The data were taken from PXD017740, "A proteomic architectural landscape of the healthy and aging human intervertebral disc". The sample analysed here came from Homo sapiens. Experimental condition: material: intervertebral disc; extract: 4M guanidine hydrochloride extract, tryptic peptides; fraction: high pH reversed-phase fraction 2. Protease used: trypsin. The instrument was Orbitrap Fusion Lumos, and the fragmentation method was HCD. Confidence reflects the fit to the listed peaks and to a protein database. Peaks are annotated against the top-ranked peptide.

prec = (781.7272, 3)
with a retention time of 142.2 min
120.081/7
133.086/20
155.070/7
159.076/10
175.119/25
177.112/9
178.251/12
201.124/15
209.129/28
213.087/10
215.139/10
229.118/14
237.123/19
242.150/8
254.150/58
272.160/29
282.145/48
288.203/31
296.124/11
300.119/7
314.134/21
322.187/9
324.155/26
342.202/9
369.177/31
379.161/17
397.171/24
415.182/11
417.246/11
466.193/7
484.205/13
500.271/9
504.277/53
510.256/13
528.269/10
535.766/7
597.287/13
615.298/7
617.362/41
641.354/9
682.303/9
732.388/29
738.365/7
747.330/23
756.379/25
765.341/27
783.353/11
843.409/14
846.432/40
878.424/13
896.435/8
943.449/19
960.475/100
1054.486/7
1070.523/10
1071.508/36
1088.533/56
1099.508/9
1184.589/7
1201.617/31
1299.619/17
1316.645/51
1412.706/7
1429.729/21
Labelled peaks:
- 960.475: y_8
- 1088.533: y_9
- 504.277: y_4
- 1316.645: y_11
- 282.145: b_2-18
- 617.362: y_5
- 846.432: y_7
- 1071.508: y_9-17
- 1201.617: y_10
- 288.203: y_2
- 369.177: b_3-18
- 272.160: a_2
- 732.388: y_6
- 209.129: y_3^2
- 175.119: y_1
- 1429.729: y_12
- 314.134: internal PDT
- 943.449: y_8-17
- 1299.619: y_11-17
- 201.124: internal IS
- 229.118: internal LD
- 415.182: internal PDTT
- 417.246: y_3
- 296.124: internal PDT-18
- 783.353: b_7-18
- 528.269: internal PDTTL
- 215.139: internal TL
- 213.087: internal PD
- 159.076: a_1
- 1070.523: y_9-18
- 682.303: b_6-18
- 641.354: internal PDTTLL
- 342.202: internal LLD
- 242.150: internal LQ
- 896.435: b_8-18
- 1184.589: y_10-17
- 300.119: internal SPD
- 535.766: y_9-18^2
- 1412.706: y_12-17
Match: E(+57.02)ISPDTTLLDLQNNDISELR - 30% or (+57.02)-EISPDTTLLDLQNNDISELR - 30%
The peaks do not settle the modification site.